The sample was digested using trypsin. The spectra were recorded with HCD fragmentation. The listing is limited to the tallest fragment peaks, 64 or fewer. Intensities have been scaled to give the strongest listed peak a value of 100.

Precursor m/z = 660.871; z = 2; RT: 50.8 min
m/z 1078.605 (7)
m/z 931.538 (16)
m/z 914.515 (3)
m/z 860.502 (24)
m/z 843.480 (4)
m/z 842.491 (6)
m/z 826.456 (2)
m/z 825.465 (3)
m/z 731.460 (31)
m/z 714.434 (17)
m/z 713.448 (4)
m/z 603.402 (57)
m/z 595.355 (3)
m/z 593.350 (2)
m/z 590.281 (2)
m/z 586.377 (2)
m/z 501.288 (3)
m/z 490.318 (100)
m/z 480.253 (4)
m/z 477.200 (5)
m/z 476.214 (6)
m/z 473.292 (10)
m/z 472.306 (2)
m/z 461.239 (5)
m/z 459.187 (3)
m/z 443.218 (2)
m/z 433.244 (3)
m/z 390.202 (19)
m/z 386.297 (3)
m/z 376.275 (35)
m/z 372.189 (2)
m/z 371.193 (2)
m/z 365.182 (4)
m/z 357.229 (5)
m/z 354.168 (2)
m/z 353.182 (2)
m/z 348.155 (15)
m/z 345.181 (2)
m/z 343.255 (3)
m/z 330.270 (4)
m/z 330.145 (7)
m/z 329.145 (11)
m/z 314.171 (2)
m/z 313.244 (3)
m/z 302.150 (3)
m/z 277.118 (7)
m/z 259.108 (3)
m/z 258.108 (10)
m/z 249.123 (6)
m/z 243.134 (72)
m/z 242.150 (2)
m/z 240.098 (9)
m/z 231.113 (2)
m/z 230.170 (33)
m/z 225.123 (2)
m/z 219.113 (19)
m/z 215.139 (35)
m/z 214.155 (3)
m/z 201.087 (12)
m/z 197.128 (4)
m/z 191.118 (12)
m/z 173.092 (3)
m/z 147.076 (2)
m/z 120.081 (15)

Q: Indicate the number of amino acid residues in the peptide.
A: 9 residues long.

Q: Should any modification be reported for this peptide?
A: The answer is yes: a TMT 6/10/11-plex tag on K9.

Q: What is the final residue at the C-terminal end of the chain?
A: Lysine, i.e. K.

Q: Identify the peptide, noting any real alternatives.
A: IEFAEQINK(+229.16), probability 99%

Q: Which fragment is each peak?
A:
120.081 → imm. F
173.092 → AE-28 internal
191.118 → FA-28 internal
201.087 → AE internal
214.155 → QI-28 internal
215.139 → a2
219.113 → FA internal
225.123 → b2-18
230.170 → whole tag
240.098 → EQ-18 internal
242.150 → QI internal
243.134 → b2
249.123 → EF-28 internal
258.108 → EQ internal
259.108 → EF-18 internal
277.118 → EF internal
329.145 → AEQ internal
330.145 → EFA-18 internal
348.155 → EFA internal
353.182 → EQI-18 internal
371.193 → EQI internal
372.189 → b3-18
376.275 → y1
390.202 → b3
433.244 → a4
461.239 → b4
472.306 → y2-18
473.292 → y2-17
476.214 → FAEQ internal
477.200 → EFAE internal
490.318 → y2
586.377 → y3-17
590.281 → b5
603.402 → y3
713.448 → y4-18
714.434 → y4-17
731.460 → y4
842.491 → y5-18
843.480 → y5-17
860.502 → y5
914.515 → y6-17
931.538 → y6
1078.605 → y7

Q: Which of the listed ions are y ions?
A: y1, y2, y3, y4, y5, y6 and y7.

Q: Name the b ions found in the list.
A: b2, b3, b4 and b5.

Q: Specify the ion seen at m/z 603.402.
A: Assignment for m/z 603.402: y3, i.e. the last 3 residues (INK), charge 1+.